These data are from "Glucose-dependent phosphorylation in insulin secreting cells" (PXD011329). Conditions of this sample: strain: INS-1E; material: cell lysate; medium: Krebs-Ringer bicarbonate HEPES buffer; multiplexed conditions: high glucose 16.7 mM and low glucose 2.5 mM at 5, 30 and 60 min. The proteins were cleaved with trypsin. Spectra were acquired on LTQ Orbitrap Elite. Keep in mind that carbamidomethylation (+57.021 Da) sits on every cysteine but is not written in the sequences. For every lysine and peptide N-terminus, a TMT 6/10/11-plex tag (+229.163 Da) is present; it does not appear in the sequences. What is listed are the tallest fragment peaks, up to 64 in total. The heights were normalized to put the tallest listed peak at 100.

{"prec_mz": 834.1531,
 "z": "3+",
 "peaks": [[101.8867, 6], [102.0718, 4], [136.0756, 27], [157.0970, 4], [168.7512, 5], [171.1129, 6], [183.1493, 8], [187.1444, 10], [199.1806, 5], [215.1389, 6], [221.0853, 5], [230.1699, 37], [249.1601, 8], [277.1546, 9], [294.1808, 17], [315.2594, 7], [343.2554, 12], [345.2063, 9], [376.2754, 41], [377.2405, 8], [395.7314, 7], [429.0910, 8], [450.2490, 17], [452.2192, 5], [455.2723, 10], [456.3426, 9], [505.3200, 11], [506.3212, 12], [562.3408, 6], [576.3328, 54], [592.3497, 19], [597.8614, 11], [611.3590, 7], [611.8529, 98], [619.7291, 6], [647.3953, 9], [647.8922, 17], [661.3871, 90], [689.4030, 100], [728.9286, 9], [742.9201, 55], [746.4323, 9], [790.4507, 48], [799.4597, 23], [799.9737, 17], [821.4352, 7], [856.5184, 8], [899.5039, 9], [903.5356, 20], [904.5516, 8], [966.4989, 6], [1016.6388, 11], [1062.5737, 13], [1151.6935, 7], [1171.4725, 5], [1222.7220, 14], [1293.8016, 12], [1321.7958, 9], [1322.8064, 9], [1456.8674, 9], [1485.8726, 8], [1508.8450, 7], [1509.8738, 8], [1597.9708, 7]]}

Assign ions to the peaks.
376.28 y1 +K, 505.32 y2 +E, 592.35 y3 +S, 689.40 y4 +P, 345.21 y4 2+, 790.45 y5 +T, 395.73 y5 2+, 903.54 y6 +I, 455.27 b6 2+, 576.33 b8 2+ +LE, 611.85 b9 2+ +A, 661.39 b10 2+ +V, 742.92 b11 2+ +Y, 799.46 b12 2+ +L, 171.11 internal-AV, 187.14 internal-IT-CO, 215.14 internal-IT, 249.16 internal-YL-CO, 277.15 internal-YL, 136.08 imm(Y), 230.17 intact tag

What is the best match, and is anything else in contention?
REPLPSLEAVYLITPSEK (99%)